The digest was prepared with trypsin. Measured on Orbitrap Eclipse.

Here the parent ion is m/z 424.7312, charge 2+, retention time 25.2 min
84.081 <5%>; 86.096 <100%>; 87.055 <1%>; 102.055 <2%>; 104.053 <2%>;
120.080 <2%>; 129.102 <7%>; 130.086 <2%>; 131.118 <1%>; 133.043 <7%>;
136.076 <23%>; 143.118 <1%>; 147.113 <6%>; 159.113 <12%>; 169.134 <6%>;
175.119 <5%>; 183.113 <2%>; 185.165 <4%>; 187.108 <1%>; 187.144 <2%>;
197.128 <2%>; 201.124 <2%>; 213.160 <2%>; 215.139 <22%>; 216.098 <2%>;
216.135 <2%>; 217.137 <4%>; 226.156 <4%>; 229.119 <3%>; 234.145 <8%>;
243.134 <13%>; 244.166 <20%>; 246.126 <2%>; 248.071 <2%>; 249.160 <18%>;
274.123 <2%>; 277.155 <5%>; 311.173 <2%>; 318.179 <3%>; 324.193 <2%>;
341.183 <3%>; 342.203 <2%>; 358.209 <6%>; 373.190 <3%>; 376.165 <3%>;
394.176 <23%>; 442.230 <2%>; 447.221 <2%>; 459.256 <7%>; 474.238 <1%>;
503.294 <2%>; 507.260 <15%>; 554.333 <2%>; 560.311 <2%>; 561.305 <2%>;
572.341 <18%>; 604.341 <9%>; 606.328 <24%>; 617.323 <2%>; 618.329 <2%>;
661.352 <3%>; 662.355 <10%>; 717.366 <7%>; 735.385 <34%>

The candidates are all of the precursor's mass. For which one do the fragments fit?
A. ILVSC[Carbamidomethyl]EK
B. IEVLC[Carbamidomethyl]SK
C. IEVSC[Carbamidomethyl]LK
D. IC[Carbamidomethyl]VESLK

Option B, IEVLC[Carbamidomethyl]SK. Matching b and y ions: 1 for A, 7 for B, 5 for C and 3 for D.

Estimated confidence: confident, 99%
Labelled peaks:
- immonium K-17, 84.081
- immonium L/I, 86.096
- immonium E, 102.055
- y1-18, 129.102
- y1-17, 130.086
- immonium C(cam), 133.043
- y1, 147.113
- internal-VL-28, 185.165
- internal-EV-28, 201.124
- internal-VL, 213.160
- a2, 215.139
- y2-18, 216.135
- internal-EV, 229.119
- y2, 234.145
- b2, 243.134
- internal-LC[Carbamidomethyl]-28, 246.126
- internal-C[Carbamidomethyl]S, 248.071
- internal-LC[Carbamidomethyl], 274.123
- b3-18, 324.193
- b3, 342.203
- internal-VLC[Carbamidomethyl], 373.190
- y3-18, 376.165
- y3, 394.176
- y4, 507.260
- y5, 606.328
- y6-18, 717.366